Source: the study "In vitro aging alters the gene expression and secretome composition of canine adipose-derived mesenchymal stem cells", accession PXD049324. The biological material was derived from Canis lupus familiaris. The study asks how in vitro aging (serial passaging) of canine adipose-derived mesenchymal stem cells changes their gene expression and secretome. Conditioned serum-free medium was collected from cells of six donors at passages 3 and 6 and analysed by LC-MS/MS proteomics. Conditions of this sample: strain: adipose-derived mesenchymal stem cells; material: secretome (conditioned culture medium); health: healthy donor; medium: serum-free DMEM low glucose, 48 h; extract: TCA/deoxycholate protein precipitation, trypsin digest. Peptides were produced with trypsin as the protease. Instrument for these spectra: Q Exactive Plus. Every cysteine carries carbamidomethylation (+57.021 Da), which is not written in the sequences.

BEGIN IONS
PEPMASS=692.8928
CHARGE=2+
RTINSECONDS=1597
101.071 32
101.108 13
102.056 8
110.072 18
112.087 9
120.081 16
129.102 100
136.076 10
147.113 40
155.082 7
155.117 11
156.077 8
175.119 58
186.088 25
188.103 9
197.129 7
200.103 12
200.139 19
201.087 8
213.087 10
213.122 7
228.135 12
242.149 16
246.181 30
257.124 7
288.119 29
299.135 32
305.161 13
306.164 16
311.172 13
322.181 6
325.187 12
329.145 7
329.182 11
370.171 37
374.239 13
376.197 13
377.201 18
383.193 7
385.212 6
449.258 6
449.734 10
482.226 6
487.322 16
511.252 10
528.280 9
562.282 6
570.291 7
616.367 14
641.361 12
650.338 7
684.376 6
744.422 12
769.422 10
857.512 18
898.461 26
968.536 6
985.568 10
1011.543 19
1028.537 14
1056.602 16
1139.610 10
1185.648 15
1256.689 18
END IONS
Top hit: KAEAQLQELQVK (confidence 99%)
Chemical formula: C60H105N17O20; Calculated mass: 1383.7722 Da; Precursor error: -0.8 ppm; Share of listed intensity explained: 53%; Backbone bonds with an ion: 11 of 11; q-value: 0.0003; Organism: Canis lupus; Observed mass: 1383.771 Da
Explained peaks: [(129.102, "y1-H2O"), (147.113, "y1"), (101.071, "immonium Q"), (246.181, "y2"), (898.461, "b8"), (1011.543, "b9"), (200.139, "b2"), (1256.689, "y11"), (857.512, "y7"), (487.322, "y4"), (1056.602, "y9"), (1185.648, "y10"), (616.367, "y5"), (311.172, "b3-H2O"), (101.108, "a1"), (374.239, "y3"), (641.361, "b6"), (744.422, "y6"), (329.182, "b3"), (1139.610, "b10"), (449.734, "b8^2"), (511.252, "b5-NH3"), (985.568, "y8"), (769.422, "b7"), (528.280, "b5"), (102.056, "immonium E"), (383.193, "b4-NH3"), (329.145, "internal-EAQ"), (968.536, "y8-NH3"), (684.376, "parent-NH3^2"), (385.212, "b7^2")]